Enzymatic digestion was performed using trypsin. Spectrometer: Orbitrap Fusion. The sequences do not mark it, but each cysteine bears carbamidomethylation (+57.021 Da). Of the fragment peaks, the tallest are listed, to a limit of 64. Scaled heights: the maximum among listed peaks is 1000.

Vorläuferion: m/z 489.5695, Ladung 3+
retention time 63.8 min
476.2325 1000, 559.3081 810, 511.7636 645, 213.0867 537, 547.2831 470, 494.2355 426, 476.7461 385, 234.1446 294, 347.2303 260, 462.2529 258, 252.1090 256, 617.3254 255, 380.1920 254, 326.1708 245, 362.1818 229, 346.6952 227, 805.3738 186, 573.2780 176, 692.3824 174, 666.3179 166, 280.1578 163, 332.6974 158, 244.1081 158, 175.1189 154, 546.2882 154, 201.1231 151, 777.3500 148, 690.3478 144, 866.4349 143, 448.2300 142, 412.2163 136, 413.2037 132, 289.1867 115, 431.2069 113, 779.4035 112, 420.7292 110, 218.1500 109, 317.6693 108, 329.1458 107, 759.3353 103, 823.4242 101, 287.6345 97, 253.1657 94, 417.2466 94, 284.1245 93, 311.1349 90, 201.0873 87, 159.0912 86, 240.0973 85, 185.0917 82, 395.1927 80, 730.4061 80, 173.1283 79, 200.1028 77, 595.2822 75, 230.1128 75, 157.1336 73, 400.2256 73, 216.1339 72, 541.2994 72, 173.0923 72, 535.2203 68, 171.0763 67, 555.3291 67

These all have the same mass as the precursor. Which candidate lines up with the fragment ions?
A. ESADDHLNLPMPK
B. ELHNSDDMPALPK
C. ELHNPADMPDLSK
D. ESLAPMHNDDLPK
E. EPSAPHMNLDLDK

Selected: C, ELHNPADMPDLSK. b and y ions matched to peaks: 0 for A, 2 for B, 10 for C, 0 for D and 0 for E.

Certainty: almost certain
Identified fragments:
216.1339: y2-H2O+
234.1446: y2+
280.1578: y5++
284.1245: PAD internal
287.6345: b5-NH3++
326.1708: PDL internal
347.2303: y3+
362.1818: b3-H2O+
380.1920: b3+
413.2037: PDLS internal
462.2529: y4+
494.2355: b4+
541.2994: y5-H2O+
559.3081: y5+
573.2780: b5-H2O+
690.3478: y6+
759.3353: b7-H2O+
777.3500: b7+
805.3738: y7+
Probable co-eluting peptide: LRPSTHMQAAMLAEQAAK (4+, m/z 489.26): y2+ 218.1500, y3+ 289.1867, y4+ 417.2466, y5+ 546.2882, y6+ 617.3254, b6+ 692.3824, y7+ 730.4061, b7+ 823.4242